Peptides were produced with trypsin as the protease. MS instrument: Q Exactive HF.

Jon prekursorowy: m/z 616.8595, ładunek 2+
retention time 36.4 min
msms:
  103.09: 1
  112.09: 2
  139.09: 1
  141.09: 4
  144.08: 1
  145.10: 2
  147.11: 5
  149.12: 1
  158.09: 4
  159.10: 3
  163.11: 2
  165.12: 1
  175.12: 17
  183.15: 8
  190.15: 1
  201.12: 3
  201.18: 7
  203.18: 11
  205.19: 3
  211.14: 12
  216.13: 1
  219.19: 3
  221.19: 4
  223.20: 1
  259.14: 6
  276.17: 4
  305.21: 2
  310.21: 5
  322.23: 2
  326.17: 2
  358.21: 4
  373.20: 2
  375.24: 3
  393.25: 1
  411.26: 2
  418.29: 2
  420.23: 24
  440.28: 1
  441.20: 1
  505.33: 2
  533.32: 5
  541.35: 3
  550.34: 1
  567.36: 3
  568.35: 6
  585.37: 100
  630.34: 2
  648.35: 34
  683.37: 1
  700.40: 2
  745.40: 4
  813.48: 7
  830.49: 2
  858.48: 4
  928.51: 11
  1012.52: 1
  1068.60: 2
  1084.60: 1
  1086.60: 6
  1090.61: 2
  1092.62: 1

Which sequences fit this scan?
[iTRAQ8plex]-DLDPIVTR (0.99)

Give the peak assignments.
- imm R-NH3, 112.09
- y1-NH3, 158.09
- y1, 175.12
- int PI-CO, 183.15
- int VT, 201.12
- int PI, 211.14
- y2-NH3, 259.14
- y2, 276.17
- int PIV, 310.21
- int LDP, 326.17
- y3-NH3, 358.21
- y3, 375.24
- int PIVT, 411.26
- b1, 420.23
- a2, 505.33
- b2, 533.32
- y5-H2O, 567.36
- y5-NH3, 568.35
- y5, 585.37
- b3-H2O, 630.34
- b3, 648.35
- y6-NH3, 683.37
- y6, 700.40
- b4, 745.40
- y7, 813.48
- a5, 830.49
- b5, 858.48

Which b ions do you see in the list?
b1, b2, b3, b4 and b5.

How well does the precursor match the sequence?
m/z (calc) = 616.8612; error = -2.8 ppm.

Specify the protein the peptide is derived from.
Laminin subunit alpha 1 (A0A8C2SC69), residues 265 to 272; number of other genes with the same peptide: 1.

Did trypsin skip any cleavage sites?
The peptide contains none.